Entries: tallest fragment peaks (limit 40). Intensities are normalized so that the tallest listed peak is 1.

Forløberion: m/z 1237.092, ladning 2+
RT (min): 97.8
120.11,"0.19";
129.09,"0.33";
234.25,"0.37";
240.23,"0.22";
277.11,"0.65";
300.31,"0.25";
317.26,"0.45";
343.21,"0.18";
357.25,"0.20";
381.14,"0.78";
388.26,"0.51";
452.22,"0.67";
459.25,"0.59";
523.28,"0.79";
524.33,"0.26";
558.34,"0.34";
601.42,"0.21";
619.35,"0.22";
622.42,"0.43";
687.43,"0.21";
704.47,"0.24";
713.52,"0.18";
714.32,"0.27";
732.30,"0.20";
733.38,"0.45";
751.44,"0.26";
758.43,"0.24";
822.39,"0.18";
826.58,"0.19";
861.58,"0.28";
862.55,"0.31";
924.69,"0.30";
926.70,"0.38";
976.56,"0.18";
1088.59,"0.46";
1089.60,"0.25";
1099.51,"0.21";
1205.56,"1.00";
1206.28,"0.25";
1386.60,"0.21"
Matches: {"FEVGEGIEKVETDFAAEVAAM(+15.99)SK": "confident, 99%"}
Monoisotopic mass: 2472.1730 Da | Cleavages seen: 12 of 22 | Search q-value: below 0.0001 | Measured neutral mass: 2472.169 Da
Ions assigned: [(129.09, "y1-18"), (234.25, "y2"), (277.11, "b2"), (381.14, "y3"), (452.22, "y4"), (523.28, "y5"), (524.33, "y5+i"), (601.42, "b6-18"), (619.35, "b6"), (622.42, "y6"), (704.47, "a7"), (714.32, "b7-18"), (732.30, "b7"), (751.44, "y7"), (822.39, "y8"), (826.58, "b15^2"), (861.58, "b8"), (926.70, "b17^2"), (1088.59, "b10"), (1089.60, "b10+i"), (1099.51, "y21^2")]

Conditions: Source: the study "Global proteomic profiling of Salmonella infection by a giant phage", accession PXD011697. Recorded for this sample: organism: Salmonella enterica serovar Typhimurium; material: cells; medium: M9CA medium with glucose. The protease here was trypsin. Instrument used: Orbitrap Fusion Lumos. Fragment m/z values are accurate only to about 0.5.